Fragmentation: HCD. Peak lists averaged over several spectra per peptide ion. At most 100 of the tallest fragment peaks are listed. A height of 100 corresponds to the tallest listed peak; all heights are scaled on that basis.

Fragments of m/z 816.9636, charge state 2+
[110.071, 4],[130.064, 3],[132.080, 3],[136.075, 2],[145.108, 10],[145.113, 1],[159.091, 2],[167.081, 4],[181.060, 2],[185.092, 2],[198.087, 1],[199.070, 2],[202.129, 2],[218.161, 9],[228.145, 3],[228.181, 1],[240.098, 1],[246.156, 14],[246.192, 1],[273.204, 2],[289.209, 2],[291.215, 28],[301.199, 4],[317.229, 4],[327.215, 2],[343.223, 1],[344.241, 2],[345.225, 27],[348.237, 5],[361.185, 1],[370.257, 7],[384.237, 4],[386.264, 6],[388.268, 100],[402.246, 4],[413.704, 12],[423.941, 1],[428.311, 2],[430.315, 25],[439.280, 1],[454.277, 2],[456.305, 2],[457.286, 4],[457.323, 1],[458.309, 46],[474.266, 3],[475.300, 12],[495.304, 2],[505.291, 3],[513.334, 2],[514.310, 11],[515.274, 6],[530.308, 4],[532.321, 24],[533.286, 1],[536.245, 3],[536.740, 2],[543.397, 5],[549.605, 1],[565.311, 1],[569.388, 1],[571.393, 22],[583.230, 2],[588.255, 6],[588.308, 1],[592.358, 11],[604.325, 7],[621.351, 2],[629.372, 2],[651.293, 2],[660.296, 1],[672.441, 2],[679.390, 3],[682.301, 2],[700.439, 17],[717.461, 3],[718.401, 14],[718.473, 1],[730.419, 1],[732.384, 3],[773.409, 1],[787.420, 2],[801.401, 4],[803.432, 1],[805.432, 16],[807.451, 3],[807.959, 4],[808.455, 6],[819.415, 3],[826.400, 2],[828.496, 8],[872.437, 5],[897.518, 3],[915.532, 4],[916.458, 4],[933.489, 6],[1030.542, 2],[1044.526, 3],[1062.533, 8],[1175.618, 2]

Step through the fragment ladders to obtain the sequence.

Charge 2+ and m/z 816.9636 put the neutral mass of the precursor at 1631.913 Da.

From a start of water plus a proton (19.018), the y ions read from the C-terminal end:
y1 291.215: +272.197 = K(+144.10)
y2 388.268: +97.053 = P
y3 475.300: +87.032 = S
y4 532.321: +57.021 = G
y5 718.401: +186.080 = W
y6 805.432: +87.031 = S
y7 933.489: +128.057 = Q
y8 1062.533: +129.044 = E
y9 1175.618: +113.085 = L/I
Gap between the last y ion and the whole peptide (MH+): 457.30 = a gap (residues unknown)

Reading the b ions from the N-terminus, with a proton (1.007) as the start:
b1 246.156: +245.149 = T with the terminal +144.10
b2 345.225: +99.069 = V
b3 458.309: +113.084 = L/I
b4 571.393: +113.084 = L/I
b5 700.439: +129.046 = E
b6 828.496: +128.057 = Q
b7 915.532: +87.036 = S

Assigned peptide (+144.10)-TVIIEQSWGSPK(+144.10), theoretical mass 1631.913 Da. Note that the steps do not separate L from I.

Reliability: confident, 99%
Peak annotations: y_2 = 388.268, b_3 = 458.309, y_1 = 291.215, b_2 = 345.225, a_3 = 430.315, y_4 = 532.321, b_4 = 571.393, b_5 = 700.439, y_6 = 805.432, b_1 = 246.156, y_5 = 718.401, y_3 = 475.300, y_4-H2O = 514.310, whole tag = 145.108, a_1 = 218.161, b_6 = 828.496, y_8 = 1062.533, y_2-H2O = 370.257, y_7 = 933.489, precursor-NH3^2+ = 808.455, a_4 = 543.397, SP-H2O internal = 167.081, a_2 = 317.229, precursor-H2O^2+ = 807.959, y_7-NH3 = 916.458, b_7 = 915.532, y_3-H2O = 457.286, b_7-H2O = 897.518, y_8-H2O = 1044.526, y_9 = 1175.618, SP internal = 185.092, b_2-H2O = 327.215, y_1-H2O = 273.204, y_6-H2O = 787.420, Imm-W = 159.091, a_5 = 672.441, y_9^2+ = 588.308